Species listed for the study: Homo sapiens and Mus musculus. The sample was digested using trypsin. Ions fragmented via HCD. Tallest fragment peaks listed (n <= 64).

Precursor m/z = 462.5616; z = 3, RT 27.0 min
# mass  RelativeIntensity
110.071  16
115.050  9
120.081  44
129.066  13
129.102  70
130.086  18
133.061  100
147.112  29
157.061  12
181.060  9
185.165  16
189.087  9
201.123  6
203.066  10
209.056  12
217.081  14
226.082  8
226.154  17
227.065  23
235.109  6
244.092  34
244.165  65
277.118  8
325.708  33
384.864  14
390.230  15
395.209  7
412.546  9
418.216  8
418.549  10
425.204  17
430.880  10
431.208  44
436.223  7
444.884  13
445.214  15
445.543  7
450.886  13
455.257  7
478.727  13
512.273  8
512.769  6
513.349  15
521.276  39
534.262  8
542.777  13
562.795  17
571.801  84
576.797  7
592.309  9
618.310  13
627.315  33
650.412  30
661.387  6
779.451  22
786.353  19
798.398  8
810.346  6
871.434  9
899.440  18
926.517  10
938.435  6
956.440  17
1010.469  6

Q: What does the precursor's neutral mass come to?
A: 1384.663 Da, which is the difference m/z − 1.00728 multiplied by 3.

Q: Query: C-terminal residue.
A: Lysine, i.e. K.

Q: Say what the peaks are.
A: 147.112 [y1 +K]; 244.165 [y2 +P]; 513.349 [y4 +RI]; 650.412 [y5 +H]; 325.708 [y5²⁺]; 779.451 [y6 +E]; 390.230 [y6²⁺]; 926.517 [y7 +F]; 521.276 [y8²⁺ +D]; 571.801 [y9²⁺ +T]; 244.092 [b2 +DQ]; 129.102 [y1-H2O]; 130.086 [y1-NH3]; 226.154 [y2-H2O]; 512.273 [y8-H2O²⁺]; 512.769 [y8-NH3²⁺]; 562.795 [y9-H2O²⁺]; 627.315 [y10-NH3²⁺]; 226.082 [b2-H2O]; 227.065 [b2-NH3]; 189.087 [int. TD-CO]; 217.081 [int. TD]; 277.118 [int. FE]; 110.071 [immonium H]; 120.081 [immonium F]

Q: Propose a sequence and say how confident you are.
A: DQTDFEHRIPK - 90%

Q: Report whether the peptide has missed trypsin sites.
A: The missed-cleavage count is 1, with no cut after R8.

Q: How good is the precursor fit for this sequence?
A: Calculated m/z: 462.5651; error: -7.6 ppm.